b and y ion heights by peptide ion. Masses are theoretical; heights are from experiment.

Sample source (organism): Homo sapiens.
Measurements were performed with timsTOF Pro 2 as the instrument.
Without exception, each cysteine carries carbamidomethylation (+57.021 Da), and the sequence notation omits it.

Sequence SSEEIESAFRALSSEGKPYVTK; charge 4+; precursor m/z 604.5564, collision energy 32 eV
x=248.160 y=51 <y2>
x=304.114 y=73 <b3>
x=433.157 y=60 <b4>
x=510.292 y=31 <y4>
x=546.241 y=35 <b5>
x=548.288 y=45 <y10++>
x=604.283 y=29 <b11++>
x=604.830 y=100 <y11++>
x=607.345 y=41 <y5>
x=660.825 y=62 <b12++>
x=675.283 y=25 <b6>
x=735.440 y=31 <y6>
x=791.933 y=45 <y14++>
x=792.461 y=42 <y7>
x=812.378 y=10 <b15++>
x=827.452 y=11 <y15++>
x=870.968 y=46 <y16++>
x=921.504 y=29 <y8>
x=935.489 y=72 <y17++>
x=992.031 y=43 <y18++>
x=1008.536 y=9 <y9>
x=1056.552 y=43 <y19++>
x=1095.568 y=22 <y10>
x=1136.522 y=31 <b10>
x=1208.652 y=9 <y11>

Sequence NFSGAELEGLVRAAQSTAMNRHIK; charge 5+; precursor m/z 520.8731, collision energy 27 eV
x=262.119 y=21 <b2>
x=397.256 y=78 <y3>
x=477.209 y=85 <b5>
x=529.282 y=100 <y9++>
x=593.311 y=33 <y10++>
x=606.252 y=40 <b6>
x=667.400 y=77 <y5>
x=798.440 y=51 <y6>
x=869.477 y=80 <y7>

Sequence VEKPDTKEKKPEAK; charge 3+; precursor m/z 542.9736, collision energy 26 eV
x=229.118 y=53 <b2>
x=479.290 y=49 <y8++>
x=569.293 y=56 <b5>
x=635.854 y=70 <y11++>
x=699.901 y=76 <y12++>
x=705.385 y=100 <b12++>
x=740.904 y=68 <b13++>
x=764.422 y=90 <y13++>

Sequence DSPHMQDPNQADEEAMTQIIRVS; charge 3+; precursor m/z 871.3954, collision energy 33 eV
x=361.219 y=92 <y3>
x=437.178 y=53 <b4>
x=474.303 y=93 <y4>
x=568.218 y=60 <b5>
x=575.733 y=58 <b10++>
x=587.388 y=64 <y5>
x=611.251 y=40 <b11++>
x=638.832 y=100 <y11++>
x=668.765 y=80 <b12++>
x=696.277 y=11 <b6>
x=715.446 y=63 <y6>
x=733.286 y=51 <b13++>
x=797.807 y=60 <b14++>
x=811.304 y=72 <b7>
x=816.494 y=56 <y7>
x=833.326 y=63 <b15++>
x=898.846 y=52 <b16++>
x=901.441 y=12 <y16++>
x=947.534 y=48 <y8>
x=949.370 y=61 <b17++>
x=1013.399 y=16 <b18++>
x=1018.571 y=47 <y9>
x=1022.400 y=20 <b9>
x=1069.941 y=54 <b19++>
x=1126.483 y=94 <b20++>
x=1147.614 y=34 <y10>
x=1157.034 y=29 <y20++>
x=1204.534 y=49 <b21++>
x=1221.495 y=33 <b11>
x=1276.657 y=53 <y11>
x=1336.522 y=19 <b12>
x=1391.683 y=26 <y12>
x=1465.565 y=53 <b13>
x=1665.645 y=6 <b15>

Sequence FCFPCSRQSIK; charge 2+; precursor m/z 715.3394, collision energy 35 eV
x=260.197 y=88 <y2>
x=308.106 y=100 <b2>
x=347.229 y=60 <y3>
x=455.175 y=56 <b3>
x=552.228 y=97 <b4>
x=631.389 y=64 <y5>
x=718.421 y=53 <y6>
x=975.504 y=60 <y8>
x=1083.450 y=33 <b8>
x=1122.572 y=67 <y9>
x=1283.566 y=51 <b10>

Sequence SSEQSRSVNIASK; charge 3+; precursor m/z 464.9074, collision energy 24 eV
x=266.658 y=56 <y5++>
x=418.266 y=41 <y4>
x=431.207 y=65 <b8++>
x=437.759 y=46 <y8++>
x=488.228 y=51 <b9++>
x=532.309 y=51 <y5>
x=545.304 y=100 <y10++>
x=609.826 y=77 <y11++>
x=653.341 y=51 <y12++>
x=675.306 y=25 <b6>

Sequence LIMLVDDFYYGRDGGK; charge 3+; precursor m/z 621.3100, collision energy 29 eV
x=358.216 y=17 <b3>
x=376.183 y=9 <y4>
x=471.300 y=8 <b4>
x=532.284 y=6 <y5>
x=570.368 y=9 <b5>
x=589.267 y=14 <y10++>
x=589.305 y=11 <y6>
x=646.781 y=18 <y11++>
x=685.395 y=1 <b6>
x=696.315 y=31 <y12++>
x=743.874 y=15 <b12++>
x=752.369 y=14 <y7>
x=752.857 y=29 <y13++>
x=801.387 y=13 <b13++>
x=818.377 y=100 <y14++>
x=874.919 y=24 <y15++>
x=915.432 y=7 <y8>
x=1062.500 y=12 <y9>
x=1177.527 y=10 <y10>
x=1292.554 y=10 <y11>

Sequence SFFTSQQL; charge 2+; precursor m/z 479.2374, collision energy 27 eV
x=235.108 y=100 <b2>
x=260.160 y=69 <y2>
x=382.176 y=73 <b3>
x=388.219 y=62 <y3>
x=475.251 y=45 <y4>
x=483.224 y=45 <b4>
x=570.256 y=69 <b5>
x=576.299 y=73 <y5>
x=723.367 y=34 <y6>
x=826.373 y=78 <b7>

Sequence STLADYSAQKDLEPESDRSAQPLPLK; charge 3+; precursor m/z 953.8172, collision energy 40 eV
x=357.250 y=38 <y3>
x=373.208 y=60 <b4>
x=567.386 y=100 <y5>
x=651.298 y=31 <b6>
x=840.452 y=44 <y15++>
x=897.965 y=34 <y16++>
x=1147.033 y=45 <b21++>
x=1180.548 y=31 <b11>
x=1252.101 y=41 <b23++>
x=1279.640 y=44 <y23++>
x=1336.182 y=28 <y24++>
x=1422.675 y=10 <b13>
x=1437.770 y=10 <y13>

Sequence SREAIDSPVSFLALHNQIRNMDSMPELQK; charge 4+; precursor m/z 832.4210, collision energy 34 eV
x=336.669 y=42 <b6++>
x=428.712 y=52 <b8++>
x=478.246 y=51 <b9++>
x=614.351 y=39 <y5>
x=651.838 y=49 <b12++>
x=672.331 y=23 <b6>
x=674.821 y=48 <y11++>
x=759.363 y=34 <b7>
x=832.423 y=100 <y7>
x=852.414 y=25 <y14++>
x=977.485 y=35 <y16++>
x=1013.004 y=23 <y17++>
x=1069.546 y=21 <y18++>
x=1078.491 y=36 <y9>
x=1189.585 y=36 <b11>